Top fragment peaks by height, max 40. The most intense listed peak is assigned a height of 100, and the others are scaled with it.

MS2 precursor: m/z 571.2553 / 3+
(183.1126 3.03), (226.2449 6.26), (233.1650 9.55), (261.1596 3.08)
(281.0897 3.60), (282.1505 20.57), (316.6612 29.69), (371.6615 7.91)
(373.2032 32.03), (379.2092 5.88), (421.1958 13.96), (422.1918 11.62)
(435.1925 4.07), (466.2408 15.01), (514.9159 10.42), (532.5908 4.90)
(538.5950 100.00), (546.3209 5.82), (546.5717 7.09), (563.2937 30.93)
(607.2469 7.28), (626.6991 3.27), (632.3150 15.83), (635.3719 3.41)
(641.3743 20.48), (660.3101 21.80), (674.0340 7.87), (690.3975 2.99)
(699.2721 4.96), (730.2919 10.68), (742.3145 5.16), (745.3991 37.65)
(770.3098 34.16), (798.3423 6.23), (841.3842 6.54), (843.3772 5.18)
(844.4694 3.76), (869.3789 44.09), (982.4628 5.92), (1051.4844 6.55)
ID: APDHADYVIS[+79.9663]PSFGR [almost certain, 99%]
Molecular formula: C73H107N20O26P
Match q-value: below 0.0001
Source protein: Probable alkaline/neutral invertase B (INVB, Q9SW48)
Measured neutral mass: 1710.744 Da
Stretches of unproven order: A1-D6, F13-R15
Assignments:
ion	m/z
internal IS[+79.9663]	281.09
y5(2+)	282.15
y6-H3PO4(2+)	316.66
y7-H3PO4(2+)	373.20
y3	379.21
y7(2+)	422.19
b8(2+)	435.19
y4	466.24
precursor-H3PO4(3+)	538.60
y5	563.29
b6	607.25
y6-H3PO4	632.32
internal PDHADY	699.27
y6	730.29
a7	742.31
y7-H3PO4	745.40
b7	770.31
a8	841.38
y7	843.38
y8-H3PO4	844.47
b8	869.38
b9	982.46
b10-H3PO4	1051.48

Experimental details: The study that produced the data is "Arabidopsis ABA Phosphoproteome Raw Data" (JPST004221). Species sampled: Arabidopsis thaliana. Sample conditions: strain: Col-0; genotype: wild type; material: shoot; treatment: abscisic acid (ABA); dose: 50 µM; time: 90 min; extract: phosphopeptide enrichment (HAMMOC). The digesting enzyme was trypsin. These are HCD spectra acquired on Q Exactive.